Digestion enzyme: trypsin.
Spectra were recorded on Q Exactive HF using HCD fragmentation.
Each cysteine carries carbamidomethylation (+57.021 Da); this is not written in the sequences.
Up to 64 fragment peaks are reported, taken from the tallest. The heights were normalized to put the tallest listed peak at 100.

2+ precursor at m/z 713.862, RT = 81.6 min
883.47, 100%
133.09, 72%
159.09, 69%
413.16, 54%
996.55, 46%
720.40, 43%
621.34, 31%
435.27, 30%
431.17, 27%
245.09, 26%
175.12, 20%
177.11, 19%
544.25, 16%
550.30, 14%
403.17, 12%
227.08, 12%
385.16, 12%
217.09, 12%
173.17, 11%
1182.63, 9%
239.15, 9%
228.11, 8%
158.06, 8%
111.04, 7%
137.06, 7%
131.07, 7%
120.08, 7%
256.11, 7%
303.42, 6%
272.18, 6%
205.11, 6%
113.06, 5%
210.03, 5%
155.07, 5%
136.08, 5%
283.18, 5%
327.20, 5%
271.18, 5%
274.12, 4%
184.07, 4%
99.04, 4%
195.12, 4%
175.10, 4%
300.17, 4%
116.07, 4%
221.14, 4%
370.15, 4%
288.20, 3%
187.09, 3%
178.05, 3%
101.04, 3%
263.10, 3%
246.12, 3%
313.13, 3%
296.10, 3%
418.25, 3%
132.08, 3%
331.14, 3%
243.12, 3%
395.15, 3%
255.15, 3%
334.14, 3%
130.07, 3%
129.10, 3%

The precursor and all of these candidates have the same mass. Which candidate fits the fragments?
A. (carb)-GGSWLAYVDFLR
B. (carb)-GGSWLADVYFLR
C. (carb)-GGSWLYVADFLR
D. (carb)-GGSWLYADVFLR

Candidate C. A count of matched b and y ions gives 12 for A, 11 for B, 14 for C and 12 for D.

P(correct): 0.90
Assignments:
* 175.12 = y1
* 288.20 = y2
* 435.27 = y3
* 550.30 = y4
* 621.34 = y5
* 720.40 = y6
* 883.47 = y7
* 996.55 = y8
* 1182.63 = y9
* 101.04 = b1
* 158.06 = b2
* 245.09 = b3
* 431.17 = b4
* 544.25 = b5
* 271.18 = y2-NH3
* 418.25 = y3-NH3
* 227.08 = b3-H2O
* 413.16 = b4-H2O
* 217.09 = a3
* 403.17 = a4
* 246.12 = int. SW-CO
* 256.11 = int. SW-H2O
* 263.10 = int. DF
* 272.18 = int. WL-CO
* 274.12 = int. SW
* 300.17 = int. WL
* 313.13 = int. GSW-H2O
* 331.14 = int. GSW
* 334.14 = int. ADF
* 120.08 = Imm-F
* 136.08 = Imm-Y
* 159.09 = Imm-W